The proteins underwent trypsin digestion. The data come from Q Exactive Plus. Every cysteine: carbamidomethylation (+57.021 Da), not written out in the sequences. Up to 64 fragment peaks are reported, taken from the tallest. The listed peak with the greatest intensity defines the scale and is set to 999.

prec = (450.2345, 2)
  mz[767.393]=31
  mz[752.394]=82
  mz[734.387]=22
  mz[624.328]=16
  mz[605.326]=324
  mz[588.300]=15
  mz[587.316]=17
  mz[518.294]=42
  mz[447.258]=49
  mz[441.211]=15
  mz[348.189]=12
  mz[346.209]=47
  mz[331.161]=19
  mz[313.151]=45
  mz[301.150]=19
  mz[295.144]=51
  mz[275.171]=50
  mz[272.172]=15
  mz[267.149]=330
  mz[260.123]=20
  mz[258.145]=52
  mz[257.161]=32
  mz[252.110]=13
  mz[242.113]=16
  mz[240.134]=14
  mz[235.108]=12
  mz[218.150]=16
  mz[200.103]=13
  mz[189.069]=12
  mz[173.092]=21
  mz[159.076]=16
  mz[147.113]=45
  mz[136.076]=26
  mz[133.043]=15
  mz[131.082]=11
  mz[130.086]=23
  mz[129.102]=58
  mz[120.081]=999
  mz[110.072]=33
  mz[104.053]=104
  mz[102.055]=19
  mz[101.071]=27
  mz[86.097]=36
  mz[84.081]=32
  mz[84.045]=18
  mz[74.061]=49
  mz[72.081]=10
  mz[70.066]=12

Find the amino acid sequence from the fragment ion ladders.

In neutral form, the 2+ precursor at m/z 450.2345 has a mass of 898.454 Da.

y series, reading in from the C-terminus, initial value water plus a proton (19.018):
y1 147.113: +128.095 = K
y2 275.171: +128.058 = Q
y3 346.209: +71.038 = A
y4 447.258: +101.049 = T
y5 518.294: +71.036 = A
y6 605.326: +87.032 = S
y7 752.394: +147.068 = F
Mass difference, last y ion to MH+: 147.07 = F

The spectrum is assigned to FFSATAQK, calculated mass 898.455 Da.

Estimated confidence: confident, 99%
Annotation: 120.081 (immonium F), 267.149 (a2), 605.326 (y6), 752.394 (y7), 129.102 (y1-18), 258.145 (y2-17), 295.144 (b2), 275.171 (y2), 447.258 (y4), 74.061 (immonium T), 346.209 (y3), 147.113 (y1), 518.294 (y5), 257.161 (y2-18), 84.081 (immonium K-17), 101.071 (immonium Q), 130.086 (y1-17), 734.387 (y7-18), 173.092 (int AT), 260.123 (int SAT), 331.161 (int SATA), 301.150 (int TAQ), 84.045 (immonium Q-17), 587.316 (y6-18), 159.076 (int SA), 242.113 (int SAT-18), 588.300 (y6-17), 200.103 (int AQ), 235.108 (int FS), 131.082 (int SA-28)